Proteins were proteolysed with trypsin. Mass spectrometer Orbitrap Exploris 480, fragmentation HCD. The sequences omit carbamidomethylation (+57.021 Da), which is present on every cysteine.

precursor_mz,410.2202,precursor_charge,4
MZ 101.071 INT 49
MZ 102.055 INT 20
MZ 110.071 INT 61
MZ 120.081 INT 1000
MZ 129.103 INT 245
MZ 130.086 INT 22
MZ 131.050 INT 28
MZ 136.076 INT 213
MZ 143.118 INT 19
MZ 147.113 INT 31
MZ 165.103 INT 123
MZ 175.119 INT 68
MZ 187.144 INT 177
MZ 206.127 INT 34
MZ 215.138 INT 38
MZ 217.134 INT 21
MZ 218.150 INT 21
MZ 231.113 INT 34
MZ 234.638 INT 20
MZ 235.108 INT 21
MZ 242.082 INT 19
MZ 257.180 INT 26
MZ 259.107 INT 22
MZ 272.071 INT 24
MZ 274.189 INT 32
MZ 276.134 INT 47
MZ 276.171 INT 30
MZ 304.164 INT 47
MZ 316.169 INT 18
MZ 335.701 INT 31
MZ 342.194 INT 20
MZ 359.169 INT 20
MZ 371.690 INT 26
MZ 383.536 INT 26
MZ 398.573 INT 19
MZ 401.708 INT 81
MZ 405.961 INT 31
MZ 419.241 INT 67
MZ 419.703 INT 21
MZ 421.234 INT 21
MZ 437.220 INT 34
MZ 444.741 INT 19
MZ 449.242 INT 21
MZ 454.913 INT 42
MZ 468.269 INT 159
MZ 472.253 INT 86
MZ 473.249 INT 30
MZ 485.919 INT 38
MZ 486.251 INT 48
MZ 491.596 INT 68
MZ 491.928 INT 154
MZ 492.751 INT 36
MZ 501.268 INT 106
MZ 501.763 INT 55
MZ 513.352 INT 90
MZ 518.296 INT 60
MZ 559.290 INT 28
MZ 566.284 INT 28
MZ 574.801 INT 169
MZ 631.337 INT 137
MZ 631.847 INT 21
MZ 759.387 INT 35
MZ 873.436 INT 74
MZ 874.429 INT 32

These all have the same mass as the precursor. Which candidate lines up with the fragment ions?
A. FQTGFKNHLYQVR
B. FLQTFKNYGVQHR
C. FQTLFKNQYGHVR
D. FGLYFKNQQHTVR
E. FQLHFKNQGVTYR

(C)
The counts of b and y ions that match are 6 for A, 7 for B, 16 for C, 2 for D and 3 for E.

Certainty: 0.99
Fragment annotation:
101.071 imm(Q)
110.071 imm(H)
120.081 imm(F)
136.076 imm(Y)
175.119 y1
187.144 internal TL-CO
206.127 y3++
215.138 internal TL
234.638 y4++
259.107 b2-NH3
274.189 y2
276.134 b2
276.171 internal FK
316.169 y5++
359.169 b3-H2O
371.690 y6-NH3++
383.536 y9+++
405.961 parent-NH3++++
421.234 y10+++
437.220 y7++
454.913 y11+++
468.269 y4
472.253 b4-H2O
492.751 y8-NH3++
501.268 y8++
566.284 y9-NH3++
574.801 y9++
631.337 y5
759.387 y6
873.436 y7